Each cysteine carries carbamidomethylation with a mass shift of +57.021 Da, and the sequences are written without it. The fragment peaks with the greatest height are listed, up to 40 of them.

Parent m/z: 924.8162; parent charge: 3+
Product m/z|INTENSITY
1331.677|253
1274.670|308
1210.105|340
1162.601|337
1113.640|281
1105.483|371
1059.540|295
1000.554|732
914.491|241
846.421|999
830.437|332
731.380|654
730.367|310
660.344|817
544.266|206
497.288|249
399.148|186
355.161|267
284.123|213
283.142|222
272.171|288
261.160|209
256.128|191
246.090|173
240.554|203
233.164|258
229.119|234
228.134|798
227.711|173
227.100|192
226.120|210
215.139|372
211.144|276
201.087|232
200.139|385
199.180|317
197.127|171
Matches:
1) RNDQVYDDVILGAAEIGIVAYPQPR - 0.90
PTMs: none | Explained intensity: 35% | Bond coverage: 10 of 24 | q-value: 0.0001 | Residues the ladder does not order: R1-V9, G12-A13, A14-E15, G17-I18, P22-Q23, P24-R25
Ions assigned:
y2: 272.17
y4: 497.29
y5: 660.34
b13^2: 730.37
y6: 731.38
y7: 830.44
y9: 1000.55
b9: 1105.48
y10: 1113.64
b11: 1331.68

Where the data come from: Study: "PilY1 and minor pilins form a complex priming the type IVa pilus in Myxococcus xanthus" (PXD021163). The sample was taken from Myxococcus xanthus DK 1622. Sample details: strain: DK1622 derivative. Peptides were generated by digestion with trypsin. Data were collected on Q Exactive.